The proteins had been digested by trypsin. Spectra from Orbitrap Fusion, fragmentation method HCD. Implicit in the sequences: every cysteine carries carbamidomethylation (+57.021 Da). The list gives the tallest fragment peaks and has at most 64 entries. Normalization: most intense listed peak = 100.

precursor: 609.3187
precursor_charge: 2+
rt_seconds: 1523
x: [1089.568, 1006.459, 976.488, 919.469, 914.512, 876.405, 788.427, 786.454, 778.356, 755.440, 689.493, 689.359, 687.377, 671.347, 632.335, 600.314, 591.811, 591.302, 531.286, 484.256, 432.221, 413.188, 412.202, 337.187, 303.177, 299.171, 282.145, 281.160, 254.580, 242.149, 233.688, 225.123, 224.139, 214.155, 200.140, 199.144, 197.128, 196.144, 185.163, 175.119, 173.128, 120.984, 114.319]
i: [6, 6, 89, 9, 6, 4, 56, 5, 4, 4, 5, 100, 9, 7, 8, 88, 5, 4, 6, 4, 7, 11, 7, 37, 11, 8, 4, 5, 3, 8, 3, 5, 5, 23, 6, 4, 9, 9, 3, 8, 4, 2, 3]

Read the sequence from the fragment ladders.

Neutral mass 1216.623 Da (precursor m/z 609.3187, 2+).

y ladder, read from the C-terminal end, beginning with water plus a proton (19.018):
y1 175.119: +156.101 = R
y2 303.177: +128.058 = Q
y3 432.221: +129.044 = E
y4 531.286: +99.065 = V
y5 632.335: +101.049 = T
y6 689.359: +57.024 = G
y7 788.427: +99.068 = V
y8 919.469: +131.042 = M
y9 976.488: +57.019 = G
y10 1089.568: +113.080 = L/I
The last y ion falls 128.06 short of MH+, which corresponds to Q

b fragments, read from the N-terminus, starting with one proton (1.007):
b2 242.149: +241.142 = a gap, perhaps L/I + Q
b3 299.171: +57.022 = G

The matched sequence, QLGMVGTVEQR, has a theoretical mass of 1216.623 Da. Telling L from I takes more than these masses.

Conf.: almost certain
Identified fragments: y1 (175.119); a2 (214.155); b2-18 (224.139); b2-17 (225.123); b2 (242.149); b3-18 (281.160); b3-17 (282.145); b3 (299.171); y2 (303.177); b4-18 (412.202); b4-17 (413.188); y3 (432.221); y4 (531.286); p-18^2 (600.314); y5 (632.335); y6-18 (671.347); y6 (689.359); y7 (788.427); y8 (919.469); y9 (976.488); y10 (1089.568)